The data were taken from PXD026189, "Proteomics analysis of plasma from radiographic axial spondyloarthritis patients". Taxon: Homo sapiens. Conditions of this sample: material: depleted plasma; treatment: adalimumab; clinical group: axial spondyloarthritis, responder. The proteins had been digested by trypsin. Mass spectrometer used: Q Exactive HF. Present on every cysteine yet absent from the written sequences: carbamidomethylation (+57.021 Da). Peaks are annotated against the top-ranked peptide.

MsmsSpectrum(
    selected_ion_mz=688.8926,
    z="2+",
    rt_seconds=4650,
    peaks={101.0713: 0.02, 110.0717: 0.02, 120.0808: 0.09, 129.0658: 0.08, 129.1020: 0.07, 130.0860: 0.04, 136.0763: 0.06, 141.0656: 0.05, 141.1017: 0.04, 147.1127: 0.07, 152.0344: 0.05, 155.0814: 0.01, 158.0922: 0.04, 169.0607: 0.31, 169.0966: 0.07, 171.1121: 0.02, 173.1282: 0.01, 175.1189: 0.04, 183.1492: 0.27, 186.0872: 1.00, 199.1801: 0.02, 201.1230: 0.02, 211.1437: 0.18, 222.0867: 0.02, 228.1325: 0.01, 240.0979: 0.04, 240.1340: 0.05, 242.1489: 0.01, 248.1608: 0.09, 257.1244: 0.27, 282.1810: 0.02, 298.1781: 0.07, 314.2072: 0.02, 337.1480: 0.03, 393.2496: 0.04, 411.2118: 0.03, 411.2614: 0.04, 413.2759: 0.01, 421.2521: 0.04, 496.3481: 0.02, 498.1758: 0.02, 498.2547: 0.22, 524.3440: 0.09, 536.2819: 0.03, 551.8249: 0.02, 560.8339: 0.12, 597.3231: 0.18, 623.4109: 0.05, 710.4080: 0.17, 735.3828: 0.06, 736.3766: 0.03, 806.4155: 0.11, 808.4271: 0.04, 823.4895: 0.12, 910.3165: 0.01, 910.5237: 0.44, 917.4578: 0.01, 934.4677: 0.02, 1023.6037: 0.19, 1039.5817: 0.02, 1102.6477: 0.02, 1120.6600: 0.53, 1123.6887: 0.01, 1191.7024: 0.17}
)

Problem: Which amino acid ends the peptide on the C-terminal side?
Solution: Lysine, symbol K.

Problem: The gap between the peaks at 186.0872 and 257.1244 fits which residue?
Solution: Subtraction gives 71.0372, which matches the residue mass of alanine (A) (71.0371).

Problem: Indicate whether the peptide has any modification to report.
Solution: None to report.

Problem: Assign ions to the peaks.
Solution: y1 at 147.1127, y2 at 248.1608, y4 at 498.2547, y5 at 597.3231, y6 at 710.4080, y7 at 823.4895, y8 at 910.5237, y9 at 1023.6037, y10 at 1120.6600, y10 2+ at 560.8339, y11 at 1191.7024, b2 at 186.0872, b3 at 257.1244, y1-H2O at 129.1020, y1-NH3 at 130.0860, y10-H2O at 1102.6477, y10-H2O 2+ at 551.8249, b2-NH3 at 169.0607, b3-NH3 at 240.0979, b4-NH3 at 337.1480, b6-H2O at 536.2819, a2 at 158.0922, internal AP-CO at 141.1017, internal AP at 169.0966, internal LS-CO at 173.1282, internal PL-CO at 183.1492, internal LS at 201.1230, internal PL at 211.1437, internal APL at 282.1810, internal PLS at 298.1781, internal LSL at 314.2072, internal PLSL at 411.2614, internal SLLV at 413.2759, internal PLSLL at 524.3440, internal PLSLLV at 623.4109, Imm-Q at 101.0713, Imm-Y at 136.0763

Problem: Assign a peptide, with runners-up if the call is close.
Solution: GQAPLSLLVSYTK
Probability: 99%
Next best: none in contention

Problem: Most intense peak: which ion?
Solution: At m/z 186.0872 the ion is b2, which denotes the first 2 residues (GQ), charge 1+.

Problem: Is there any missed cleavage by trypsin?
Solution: No missed sites.

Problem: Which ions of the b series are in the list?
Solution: b2 and b3.

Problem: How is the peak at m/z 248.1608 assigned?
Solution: m/z 248.1608 is labelled y2, which refers to the last 2 residues (TK), charge 1+.